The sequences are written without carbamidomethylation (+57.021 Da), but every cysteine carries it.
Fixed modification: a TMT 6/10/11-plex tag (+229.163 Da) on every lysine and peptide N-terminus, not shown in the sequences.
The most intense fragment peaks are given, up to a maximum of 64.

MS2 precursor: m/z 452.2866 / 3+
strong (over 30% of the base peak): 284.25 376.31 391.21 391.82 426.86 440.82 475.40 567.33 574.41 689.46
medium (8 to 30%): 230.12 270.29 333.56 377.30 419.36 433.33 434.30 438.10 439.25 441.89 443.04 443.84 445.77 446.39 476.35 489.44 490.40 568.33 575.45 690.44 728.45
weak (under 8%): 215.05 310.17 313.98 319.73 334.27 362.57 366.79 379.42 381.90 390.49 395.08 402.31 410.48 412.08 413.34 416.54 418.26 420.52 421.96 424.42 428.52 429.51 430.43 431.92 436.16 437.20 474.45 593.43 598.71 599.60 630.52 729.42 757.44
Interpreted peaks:
376.31 y1 +K
475.40 y2 +V
574.41 y3 +V
689.46 y4 +D
567.33 b3 +LSH
284.25 b3++
391.21 b5++ +VD
440.82 b6++ +V
402.31 a2
446.39 p-H2O+++
377.30 y1 M+1
476.35 y2 M+1
568.33 b3 M+1
575.45 y3 M+1
690.44 y4 M+1
Shortlist:
1. LSHVDVVK (confidence 99%)
Mods: only the fixed ones | Elemental formula: C56[13C]8H109N13[15N]2O16 | Intensity explained: 54% | Protein match: Sorting nexin-25 (SNX25, Q9H3E2) | Precursor neutral mass: 1353.838 Da | Stretches of unproven order: L1-H3

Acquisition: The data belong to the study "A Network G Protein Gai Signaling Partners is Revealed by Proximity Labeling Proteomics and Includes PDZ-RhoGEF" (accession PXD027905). Origin (species): Homo sapiens. Proteins were proteolysed with trypsin. Precursors were fragmented using CID; instrument: Orbitrap Fusion. Fragment masses are of low resolution, good to about 0.5 m/z.